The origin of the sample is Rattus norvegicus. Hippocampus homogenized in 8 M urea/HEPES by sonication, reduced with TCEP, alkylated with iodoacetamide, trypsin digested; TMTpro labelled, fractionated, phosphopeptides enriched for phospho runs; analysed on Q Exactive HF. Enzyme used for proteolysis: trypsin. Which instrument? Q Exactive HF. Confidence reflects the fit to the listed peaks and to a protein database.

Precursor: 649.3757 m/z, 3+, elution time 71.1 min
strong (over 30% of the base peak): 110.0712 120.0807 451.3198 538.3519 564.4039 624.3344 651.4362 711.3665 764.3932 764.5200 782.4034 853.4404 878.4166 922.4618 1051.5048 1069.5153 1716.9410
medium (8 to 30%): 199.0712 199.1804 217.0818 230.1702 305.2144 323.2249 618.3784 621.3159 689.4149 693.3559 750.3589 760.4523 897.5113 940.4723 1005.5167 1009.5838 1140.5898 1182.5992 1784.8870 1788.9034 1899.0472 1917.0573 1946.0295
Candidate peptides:
1. [+304.2071]-M[+15.9949]TASAASELILSK[+304.2071]: 99%
Explained intensity: 68%; Backbone bonds with an ion: 10 of 12; From protein: Calcium-dependent secretion activator 1 (Cadps, Q62717); Location: 256-268; Species: Rattus norvegicus; Order not shown by the fragments: M1-A3
Annotation: y_1 (451.3198) | y_2 (538.3519) | y_3 (651.4362) | y_4 (764.5200) | y_9²⁺ (618.3784) | b_3 (624.3344) | b_4 (711.3665) | b_5 (782.4034) | b_6 (853.4404) | b_7 (940.4723) | b_8 (1069.5153) | b_9 (1182.5992) | b_4-H2O (693.3559) | b_5-H2O (764.3932) | b_7-H2O (922.4618) | b_8-CH4SO (1005.5167) | b_8-H2O (1051.5048) | int. SE-H2O (199.0712) | int. SE (217.0818) | cleaved tag (305.2144)